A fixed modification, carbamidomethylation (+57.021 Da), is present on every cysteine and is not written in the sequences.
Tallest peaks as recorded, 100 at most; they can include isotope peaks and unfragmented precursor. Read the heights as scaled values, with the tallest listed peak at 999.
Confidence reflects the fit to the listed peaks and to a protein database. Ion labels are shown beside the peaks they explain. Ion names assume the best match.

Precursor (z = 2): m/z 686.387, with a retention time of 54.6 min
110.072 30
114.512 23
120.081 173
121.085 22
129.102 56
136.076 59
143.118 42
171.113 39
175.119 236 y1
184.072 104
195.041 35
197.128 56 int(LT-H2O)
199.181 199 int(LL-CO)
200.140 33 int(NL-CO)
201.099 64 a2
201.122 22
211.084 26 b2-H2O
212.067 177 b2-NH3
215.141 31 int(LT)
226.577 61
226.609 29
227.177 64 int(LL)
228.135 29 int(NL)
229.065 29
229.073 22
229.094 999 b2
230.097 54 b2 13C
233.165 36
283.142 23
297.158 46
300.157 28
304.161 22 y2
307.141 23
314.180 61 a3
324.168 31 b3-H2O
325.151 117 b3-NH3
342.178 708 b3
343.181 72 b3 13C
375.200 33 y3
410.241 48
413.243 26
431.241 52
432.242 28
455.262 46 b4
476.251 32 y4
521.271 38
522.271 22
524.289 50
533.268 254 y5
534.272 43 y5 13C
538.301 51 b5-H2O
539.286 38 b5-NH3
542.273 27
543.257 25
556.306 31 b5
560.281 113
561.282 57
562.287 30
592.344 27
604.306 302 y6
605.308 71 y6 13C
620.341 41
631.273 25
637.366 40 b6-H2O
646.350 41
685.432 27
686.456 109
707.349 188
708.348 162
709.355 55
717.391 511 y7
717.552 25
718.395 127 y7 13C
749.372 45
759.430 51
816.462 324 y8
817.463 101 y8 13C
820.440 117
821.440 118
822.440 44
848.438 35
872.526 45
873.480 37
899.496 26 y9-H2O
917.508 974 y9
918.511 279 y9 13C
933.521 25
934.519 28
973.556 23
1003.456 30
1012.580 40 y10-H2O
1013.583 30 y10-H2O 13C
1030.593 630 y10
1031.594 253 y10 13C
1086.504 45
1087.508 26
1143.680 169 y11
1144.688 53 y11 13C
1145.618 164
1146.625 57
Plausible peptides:
  NNLLTVIAGTAER - 99%
PTMs: none; Molecular formula: C58H102N18O20; Theoretical neutral mass: 1370.7518 Da; Observed mass: 1370.759 Da; Residues the ladder does not order: none

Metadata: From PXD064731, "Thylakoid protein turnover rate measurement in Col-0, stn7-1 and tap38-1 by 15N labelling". The material is from Arabidopsis thaliana. Sample conditions: strain: Col-0; genotype: wild type; treatment: 15N metabolic labelling. Proteolytic enzyme: trypsin. For these measurements the instrument was Orbitrap Exploris 240 and fragmentation was done by HCD.